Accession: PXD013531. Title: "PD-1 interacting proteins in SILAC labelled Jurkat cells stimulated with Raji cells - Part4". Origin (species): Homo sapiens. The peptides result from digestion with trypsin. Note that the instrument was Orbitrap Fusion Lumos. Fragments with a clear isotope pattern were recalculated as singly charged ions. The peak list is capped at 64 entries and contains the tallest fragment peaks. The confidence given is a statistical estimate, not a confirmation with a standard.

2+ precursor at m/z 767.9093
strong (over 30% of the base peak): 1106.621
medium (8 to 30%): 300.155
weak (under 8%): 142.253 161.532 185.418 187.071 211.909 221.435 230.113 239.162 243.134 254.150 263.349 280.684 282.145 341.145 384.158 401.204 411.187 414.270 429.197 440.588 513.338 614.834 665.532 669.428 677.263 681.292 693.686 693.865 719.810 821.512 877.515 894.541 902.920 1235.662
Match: EGLERKLC[Carbamidomethyl]M[Oxidation]AALK
Assignment confidence: possible, 45%
Also possible: another sequence or form (possible, 55%)
Observed mass: 1533.804 Da
Fragment annotation: y9 1106.621, y10 1235.662, b2 187.071, b3 300.155, b4 429.197, b3-H2O 282.145, b4-H2O 411.187, a4 401.204, int(LE) 243.134